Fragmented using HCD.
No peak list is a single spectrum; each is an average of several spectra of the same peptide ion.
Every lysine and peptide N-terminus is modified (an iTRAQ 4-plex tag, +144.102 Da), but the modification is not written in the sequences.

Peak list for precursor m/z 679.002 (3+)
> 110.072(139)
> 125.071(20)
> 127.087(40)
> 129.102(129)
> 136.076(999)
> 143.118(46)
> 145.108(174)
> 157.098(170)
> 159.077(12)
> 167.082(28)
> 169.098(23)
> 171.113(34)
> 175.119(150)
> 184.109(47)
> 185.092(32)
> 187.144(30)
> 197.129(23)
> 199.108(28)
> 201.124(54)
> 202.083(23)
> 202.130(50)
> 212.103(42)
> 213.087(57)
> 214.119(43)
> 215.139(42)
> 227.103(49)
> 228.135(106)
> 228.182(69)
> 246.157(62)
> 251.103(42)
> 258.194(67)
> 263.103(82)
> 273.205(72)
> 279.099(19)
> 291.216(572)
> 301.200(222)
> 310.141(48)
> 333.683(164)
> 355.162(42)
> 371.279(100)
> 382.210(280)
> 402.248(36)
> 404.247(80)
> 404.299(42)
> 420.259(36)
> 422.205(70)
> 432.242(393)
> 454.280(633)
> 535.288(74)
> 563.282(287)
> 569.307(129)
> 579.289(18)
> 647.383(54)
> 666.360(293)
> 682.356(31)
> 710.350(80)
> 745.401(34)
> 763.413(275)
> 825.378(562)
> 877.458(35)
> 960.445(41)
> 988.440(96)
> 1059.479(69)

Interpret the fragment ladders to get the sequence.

The precursor at m/z 679.002 with charge 3+ has a neutral mass of 2033.984 Da.

The y series goes from the C-terminus, and its starting value is water plus a proton (19.018):
y1 291.216: +272.198 = K(+144.10)
y2 454.280: +163.064 = Y
y3 569.307: +115.027 = D
y4 666.360: +97.053 = P
y5 763.413: +97.053 = P
y6 877.458: +114.045 = N
MH+ minus the last y ion: 1157.53 = an unread stretch

From the N-terminus, the b series, with one proton (1.007) as its origin:
b1 202.130: +201.123 = G with the terminal +144.10
b2 301.200: +99.070 = V
b3 432.242: +131.042 = M
b4 563.282: +131.040 = M
b5 710.350: +147.068 = F
b6 825.378: +115.028 = D
b7 988.440: +163.062 = Y
b8 1059.479: +71.039 = A

From b 1059.479, y 877.458 and the neutral mass: 99.06 = V

The matched sequence, GVMMFDYAVNPPDYK, has a theoretical mass of 2033.983 Da.

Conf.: 99%
Marked peaks: 136.076 immonium Y, 143.118 AV-CO internal, 145.108 tag ion, 171.113 AV internal, 184.109 NP-CO internal, 185.092 PD-CO internal, 202.130 b1, 212.103 NP internal, 213.087 PD internal, 214.119 VN internal, 251.103 DY-CO internal, 263.103 FD internal, 273.205 a2, 279.099 DY internal, 291.216 y1, 301.200 b2, 310.141 PPD internal, 333.683 y4 2+, 382.210 y5 2+, 404.247 a3, 432.242 b3, 454.280 y2, 535.288 a4, 563.282 b4, 569.307 y3, 666.360 y4, 682.356 a5, 710.350 b5, 745.401 y5-H2O, 763.413 y5, 825.378 b6, 877.458 y6, 960.445 a7, 988.440 b7, 1059.479 b8